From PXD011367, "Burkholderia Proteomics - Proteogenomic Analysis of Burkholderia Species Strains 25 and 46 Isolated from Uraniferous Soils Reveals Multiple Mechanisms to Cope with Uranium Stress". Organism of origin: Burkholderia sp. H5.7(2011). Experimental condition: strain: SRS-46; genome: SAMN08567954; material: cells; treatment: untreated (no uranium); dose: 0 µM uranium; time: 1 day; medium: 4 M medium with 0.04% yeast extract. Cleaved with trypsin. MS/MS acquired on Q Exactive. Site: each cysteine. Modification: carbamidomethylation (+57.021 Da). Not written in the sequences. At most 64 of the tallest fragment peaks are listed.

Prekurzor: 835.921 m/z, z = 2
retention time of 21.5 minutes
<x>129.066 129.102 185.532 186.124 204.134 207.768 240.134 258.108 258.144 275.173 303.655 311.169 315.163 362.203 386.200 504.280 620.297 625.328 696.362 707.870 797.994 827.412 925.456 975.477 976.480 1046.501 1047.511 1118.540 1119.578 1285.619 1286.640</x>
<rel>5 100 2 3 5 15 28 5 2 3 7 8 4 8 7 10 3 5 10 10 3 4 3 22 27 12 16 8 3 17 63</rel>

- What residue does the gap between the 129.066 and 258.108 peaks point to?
  Observed difference: 129.042. Matching residue: glutamate (E). Residue mass: 129.043.

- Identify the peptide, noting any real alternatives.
  AGEKPAAAPTSADAASAGK
Match confidence: very high, 99%

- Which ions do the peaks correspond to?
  [(204.134, "y2"), (275.173, "y3"), (362.203, "y4"), (504.280, "y6"), (975.477, "y11"), (1046.501, "y12"), (1285.619, "y15"), (129.066, "b2"), (258.108, "b3"), (386.200, "b4"), (625.328, "b7"), (696.362, "b8"), (129.102, "y1-H2O"), (186.124, "y2-H2O"), (258.144, "y3-NH3"), (827.412, "parent-NH3^2"), (240.134, "PAA internal"), (311.169, "PAAA internal"), (315.163, "GEK internal"), (976.480, "y11 iso1")]

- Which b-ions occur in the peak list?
  b2, b3, b4, b7 and b8.

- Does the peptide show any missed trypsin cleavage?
  None.

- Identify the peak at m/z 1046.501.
  The peak at m/z 1046.501 is assigned to y12, which represents the last 12 residues (APTSADAASAGK), charge 1+.

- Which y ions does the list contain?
  y2, y3, y4, y6, y11, y12 and y15.